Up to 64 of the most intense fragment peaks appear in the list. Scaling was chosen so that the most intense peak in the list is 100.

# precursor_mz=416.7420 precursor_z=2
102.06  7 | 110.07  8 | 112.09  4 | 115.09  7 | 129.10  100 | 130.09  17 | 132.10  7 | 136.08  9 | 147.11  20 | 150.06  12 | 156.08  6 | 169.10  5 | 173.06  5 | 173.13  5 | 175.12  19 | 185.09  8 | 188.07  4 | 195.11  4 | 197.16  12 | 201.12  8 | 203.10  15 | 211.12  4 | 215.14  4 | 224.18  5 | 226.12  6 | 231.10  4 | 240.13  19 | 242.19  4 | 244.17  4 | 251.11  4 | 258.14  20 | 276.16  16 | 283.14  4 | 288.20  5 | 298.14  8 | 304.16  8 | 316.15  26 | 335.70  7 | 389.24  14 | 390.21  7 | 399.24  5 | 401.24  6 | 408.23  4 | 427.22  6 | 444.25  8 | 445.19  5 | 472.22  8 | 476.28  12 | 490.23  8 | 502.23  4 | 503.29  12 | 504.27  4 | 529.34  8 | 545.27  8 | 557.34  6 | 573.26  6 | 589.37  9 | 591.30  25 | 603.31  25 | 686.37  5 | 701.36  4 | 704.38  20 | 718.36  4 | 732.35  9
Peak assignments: 102.06 [E immonium] | 129.10 [y1-H2O] | 130.09 [y1-NH3] | 147.11 [y1] | 224.18 [b2-H2O] | 242.19 [b2] | 258.14 [y2-H2O] | 276.16 [y2] | 298.14 [int(LSD-H2O)] | 316.15 [int(LSD)] | 389.24 [y3] | 408.23 [precursor-NH3++] | 427.22 [b4-NH3] | 444.25 [b4] | 445.19 [int(SDLE)] | 504.27 [y4] | 591.30 [y5] | 686.37 [b6] | 704.38 [y6]
Shortlist: {"KLSDLEK": "very likely"}
PTMs: none; Chemical formula: C36H65N9O13; Monoisotopic mass: 831.4702 Da; Neutral mass: 831.469 Da; Stretches of unproven order: none

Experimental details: Biological source: Caenorhabditis elegans. Meiotic nuclei isolated from young adults; anti-HA immunoprecipitation of SYP-4::HA, SDS-PAGE, in-gel trypsin or chymotrypsin digestion; nanoLC C18 (HSS T3) coupled to Orbitrap Fusion Lumos, positive mode, data-dependent MS/MS; Mascot search with phospho (STY). The sample: strain: syp-4::ha(ie29); gfp::cosa-1(meIs8); genotype: HA-tagged SYP-4, GFP-tagged COSA-1; material: meiotic nuclei from germline; time: young adult (48 hours after L1); medium: peptone-enriched nematode growth medium with E. coli OP50; treatment: bait: anti-HA antibody (SYP-4::HA); extract: anti-HA immunoprecipitation, in-gel digestion. The peptides result from digestion with chymotrypsin.